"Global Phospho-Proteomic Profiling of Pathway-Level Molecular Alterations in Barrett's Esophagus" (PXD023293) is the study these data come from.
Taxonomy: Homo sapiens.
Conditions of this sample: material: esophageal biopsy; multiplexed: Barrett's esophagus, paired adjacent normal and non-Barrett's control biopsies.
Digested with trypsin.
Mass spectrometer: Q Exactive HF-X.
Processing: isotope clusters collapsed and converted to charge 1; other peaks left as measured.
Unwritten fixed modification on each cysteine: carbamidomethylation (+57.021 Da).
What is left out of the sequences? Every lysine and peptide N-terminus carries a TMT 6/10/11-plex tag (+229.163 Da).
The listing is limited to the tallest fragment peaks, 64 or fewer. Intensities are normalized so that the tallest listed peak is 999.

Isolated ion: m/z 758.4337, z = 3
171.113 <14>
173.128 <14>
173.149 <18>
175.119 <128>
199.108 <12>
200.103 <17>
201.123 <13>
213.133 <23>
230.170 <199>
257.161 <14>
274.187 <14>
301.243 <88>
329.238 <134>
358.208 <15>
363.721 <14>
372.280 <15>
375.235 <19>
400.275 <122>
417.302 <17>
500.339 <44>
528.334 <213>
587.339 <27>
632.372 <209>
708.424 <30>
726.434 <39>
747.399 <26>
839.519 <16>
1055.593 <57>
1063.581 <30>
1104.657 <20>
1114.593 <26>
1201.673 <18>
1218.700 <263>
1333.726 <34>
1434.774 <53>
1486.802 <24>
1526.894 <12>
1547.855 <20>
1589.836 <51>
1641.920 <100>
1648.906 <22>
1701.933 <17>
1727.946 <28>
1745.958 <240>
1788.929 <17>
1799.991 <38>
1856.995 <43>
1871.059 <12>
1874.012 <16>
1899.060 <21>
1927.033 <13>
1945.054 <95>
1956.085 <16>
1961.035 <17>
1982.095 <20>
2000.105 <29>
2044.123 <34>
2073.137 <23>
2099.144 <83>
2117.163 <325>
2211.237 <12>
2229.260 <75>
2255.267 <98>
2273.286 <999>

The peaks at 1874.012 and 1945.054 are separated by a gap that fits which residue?
Observed 71.042, residue mass 71.037, matched to alanine (A).

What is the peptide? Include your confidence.
VAQPTITDNKDGTVTVR, near certain, 99%

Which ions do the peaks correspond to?
m/z 171.113: internal PT-CO
m/z 173.128: internal TV-CO
m/z 175.119: y1
m/z 199.108: internal PT
m/z 200.103: internal AQ
m/z 201.123: internal TV
m/z 230.170: cleaved tag
m/z 257.161: y2-NH3
m/z 274.187: y2
m/z 301.243: a1
m/z 329.238: b1
m/z 358.208: y3-NH3
m/z 372.280: a2
m/z 375.235: y3
m/z 400.275: b2
m/z 500.339: a3
m/z 528.334: b3
m/z 587.339: internal DNK
m/z 632.372: y6
m/z 708.424: b5-H2O
m/z 726.434: b5
m/z 747.399: y7
m/z 839.519: b6
m/z 1055.593: b8
m/z 1104.657: y8
m/z 1201.673: y9-NH3
m/z 1218.700: y9
m/z 1333.726: y10
m/z 1434.774: y11
m/z 1526.894: b10
m/z 1547.855: y12
m/z 1641.920: b11
m/z 1648.906: y13
m/z 1727.946: y14-H2O
m/z 1745.958: y14
m/z 1799.991: b13
m/z 1856.995: y15-NH3
m/z 1871.059: a14
m/z 1874.012: y15
m/z 1899.060: b14
m/z 1927.033: y16-H2O
m/z 1945.054: y16
m/z 1982.095: b15-H2O
m/z 2000.105: b15
m/z 2273.286: prec